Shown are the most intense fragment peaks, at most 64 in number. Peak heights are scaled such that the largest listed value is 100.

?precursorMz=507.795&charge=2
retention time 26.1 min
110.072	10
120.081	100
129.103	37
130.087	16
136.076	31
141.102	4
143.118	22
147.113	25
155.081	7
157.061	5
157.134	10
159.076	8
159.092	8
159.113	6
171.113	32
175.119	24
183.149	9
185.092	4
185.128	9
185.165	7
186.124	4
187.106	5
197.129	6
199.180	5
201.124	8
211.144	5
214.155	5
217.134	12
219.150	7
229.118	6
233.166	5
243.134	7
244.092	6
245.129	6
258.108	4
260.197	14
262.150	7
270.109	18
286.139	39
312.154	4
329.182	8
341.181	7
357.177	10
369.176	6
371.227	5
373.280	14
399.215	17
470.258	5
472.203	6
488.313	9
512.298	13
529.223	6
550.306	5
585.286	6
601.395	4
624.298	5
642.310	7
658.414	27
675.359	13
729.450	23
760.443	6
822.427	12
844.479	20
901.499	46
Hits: {"LGDAGLDLLK": 0.99}
Formula: C45H79N11O15; Matched intensity: 44%; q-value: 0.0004; Order not fixed by the main ion series: none
Peak annotations: {"y1-H2O": 129.103, "y1-NH3": 130.087, "a2": 143.118, "y1": 147.113, "b2": 171.113, "int GDA": 244.092, "y2": 260.197, "b3": 286.139, "a4": 329.182, "b4": 357.177, "y3": 373.280, "y4": 488.313, "y5": 601.395, "b7-H2O": 624.298, "b7": 642.310, "y6": 658.414, "y7": 729.450, "y8": 844.479, "y9": 901.499}

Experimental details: Protein digestion was performed with trypsin. For these measurements the instrument was Q Exactive.